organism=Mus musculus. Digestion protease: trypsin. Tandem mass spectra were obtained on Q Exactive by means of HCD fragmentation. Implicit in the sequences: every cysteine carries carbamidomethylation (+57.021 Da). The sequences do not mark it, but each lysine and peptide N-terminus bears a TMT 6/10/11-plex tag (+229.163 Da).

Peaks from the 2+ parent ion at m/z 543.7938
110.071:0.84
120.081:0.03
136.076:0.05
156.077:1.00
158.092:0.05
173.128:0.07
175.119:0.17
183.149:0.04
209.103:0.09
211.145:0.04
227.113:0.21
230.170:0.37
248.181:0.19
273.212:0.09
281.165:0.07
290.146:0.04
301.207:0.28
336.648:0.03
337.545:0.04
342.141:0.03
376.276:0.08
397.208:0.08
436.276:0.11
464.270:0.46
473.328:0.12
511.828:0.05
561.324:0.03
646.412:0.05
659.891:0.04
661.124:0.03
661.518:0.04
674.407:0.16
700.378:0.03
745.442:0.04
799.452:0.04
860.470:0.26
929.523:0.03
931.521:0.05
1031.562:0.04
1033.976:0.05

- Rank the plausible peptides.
  AYPLADAH [99%]

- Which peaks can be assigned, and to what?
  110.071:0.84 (Imm-H)
120.081:0.03 (?)
136.076:0.05 (Imm-Y)
156.077:1.00 (y1)
158.092:0.05 (?)
173.128:0.07 (?)
175.119:0.17 (?)
183.149:0.04 (int. PL-CO)
209.103:0.09 (y2-H2O)
211.145:0.04 (int. PL)
227.113:0.21 (y2)
230.170:0.37 (cleaved tag)
248.181:0.19 (?)
273.212:0.09 (a1)
281.165:0.07 (?)
290.146:0.04 (?)
301.207:0.28 (b1)
336.648:0.03 (?)
337.545:0.04 (?)
342.141:0.03 (y3)
376.276:0.08 (?)
397.208:0.08 (int. PLAD)
436.276:0.11 (a2)
464.270:0.46 (b2)
473.328:0.12 (?)
511.828:0.05 (?)
561.324:0.03 (b3)
646.412:0.05 (a4)
659.891:0.04 (?)
661.124:0.03 (?)
661.518:0.04 (?)
674.407:0.16 (b4)
700.378:0.03 (?)
745.442:0.04 (b5)
799.452:0.04 (?)
860.470:0.26 (b6)
929.523:0.03 (?)
931.521:0.05 (?)
1031.562:0.04 (?)
1033.976:0.05 (?)

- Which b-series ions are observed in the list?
  b1, b2, b3, b4, b5 and b6.

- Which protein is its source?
  NHP2-like protein 1 (Snu13, Q9D0T1), residues 10 to 17.

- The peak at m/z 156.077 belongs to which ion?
  m/z 156.077 is due to y1, that is, the last residue (H), charge 1+.